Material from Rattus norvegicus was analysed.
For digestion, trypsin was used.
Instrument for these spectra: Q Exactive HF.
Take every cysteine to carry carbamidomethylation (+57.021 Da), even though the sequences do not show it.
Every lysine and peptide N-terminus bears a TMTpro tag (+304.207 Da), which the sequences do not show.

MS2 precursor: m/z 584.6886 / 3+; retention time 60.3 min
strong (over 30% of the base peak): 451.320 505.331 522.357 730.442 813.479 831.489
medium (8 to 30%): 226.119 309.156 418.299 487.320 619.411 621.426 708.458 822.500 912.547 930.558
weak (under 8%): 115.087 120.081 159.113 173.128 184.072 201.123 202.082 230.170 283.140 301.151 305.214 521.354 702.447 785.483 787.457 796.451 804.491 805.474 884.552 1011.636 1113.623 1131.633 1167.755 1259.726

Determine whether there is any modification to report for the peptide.
Nope.

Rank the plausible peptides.
LSPQTVNSVAK
ID confidence: 99%

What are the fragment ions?
- int(TV-CO), 173.128
- int(NS-H2O), 184.072
- int(TV), 201.123
- int(NS), 202.082
- int(PQ), 226.119
- int(VNS-H2O), 283.140
- int(VNS), 301.151
- cleaved tag, 305.214
- b1, 418.299
- y1, 451.320
- b2-H2O, 487.320
- b2, 505.331
- y2, 522.357
- y3, 621.426
- a4, 702.447
- y4, 708.458
- b4, 730.442
- y5-H2O, 804.491
- y5-NH3, 805.474
- b5-H2O, 813.479
- y5, 822.500
- b5, 831.489
- b6-H2O, 912.547
- b6, 930.558
- b8-H2O, 1113.623
- b8, 1131.633

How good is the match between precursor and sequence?
We calculate m/z 584.6886, so the error is +0.1 ppm.

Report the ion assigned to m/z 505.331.
m/z 505.331 = b2; the first 2 residues (LS), charge 1+.

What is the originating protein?
Sorcin (Sri, A0ABK0LNI2), residues 176 to 186.

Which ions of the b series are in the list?
b1, b2, b4, b5, b6 and b8.